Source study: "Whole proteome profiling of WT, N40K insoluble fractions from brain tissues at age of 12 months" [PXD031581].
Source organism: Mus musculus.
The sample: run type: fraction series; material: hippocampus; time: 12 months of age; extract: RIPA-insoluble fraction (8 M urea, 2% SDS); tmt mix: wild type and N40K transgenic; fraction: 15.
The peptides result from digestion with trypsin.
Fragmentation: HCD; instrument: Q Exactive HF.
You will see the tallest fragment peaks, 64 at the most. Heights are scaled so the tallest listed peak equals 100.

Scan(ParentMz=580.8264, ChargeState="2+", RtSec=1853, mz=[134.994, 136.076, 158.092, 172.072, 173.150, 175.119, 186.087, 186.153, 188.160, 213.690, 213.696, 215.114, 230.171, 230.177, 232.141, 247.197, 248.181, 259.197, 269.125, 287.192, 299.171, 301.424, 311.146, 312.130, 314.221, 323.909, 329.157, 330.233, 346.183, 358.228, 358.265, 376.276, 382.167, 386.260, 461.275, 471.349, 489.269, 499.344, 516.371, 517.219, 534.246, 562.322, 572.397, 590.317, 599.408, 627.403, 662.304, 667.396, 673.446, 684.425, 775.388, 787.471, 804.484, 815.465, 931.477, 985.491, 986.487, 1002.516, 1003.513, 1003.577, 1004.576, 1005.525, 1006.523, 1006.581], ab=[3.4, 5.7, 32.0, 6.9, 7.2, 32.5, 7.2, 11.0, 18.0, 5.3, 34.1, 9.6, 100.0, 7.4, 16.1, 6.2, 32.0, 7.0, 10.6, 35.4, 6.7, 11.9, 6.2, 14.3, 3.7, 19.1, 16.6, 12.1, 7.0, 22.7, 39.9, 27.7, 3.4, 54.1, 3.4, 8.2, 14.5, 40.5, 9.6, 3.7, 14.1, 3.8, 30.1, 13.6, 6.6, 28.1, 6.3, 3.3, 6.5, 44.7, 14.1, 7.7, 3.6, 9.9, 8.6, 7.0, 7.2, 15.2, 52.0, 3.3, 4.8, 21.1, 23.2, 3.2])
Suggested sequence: (tmt)-GVLQGMNGR
Match confidence: high
Alternative assignments: -
Precursor mass error: +4.1 ppm
Protein: EMILIN-1 (Emilin1, Q99K41)
Protein positions: 199-207
Organism: Mus musculus
Measured neutral mass: 1159.638 Da
Ion assignments:
y(1) +R	175.119
y(2) +G	232.141
y(3) +N	346.183
y(5) +GM	534.246
y(6) +Q	662.304
y(7) +L	775.388
b(1) +(tmt)-G	287.192
b(2) +V	386.260
b(3) +L	499.344
b(4) +Q	627.403
b(5) +G	684.425
b(6) +M	815.465
y(1)-NH3	158.092
y(2)-NH3	215.114
y(3)-NH3	329.157
y(5)-NH3	517.219
b(5)-NH3	667.396
a(1)	259.197
a(2)	358.265
a(3)	471.349
a(4)	599.408
a(6)	787.471
int NG	172.072
int QG	186.087
int LQG	299.171
whole tag	230.171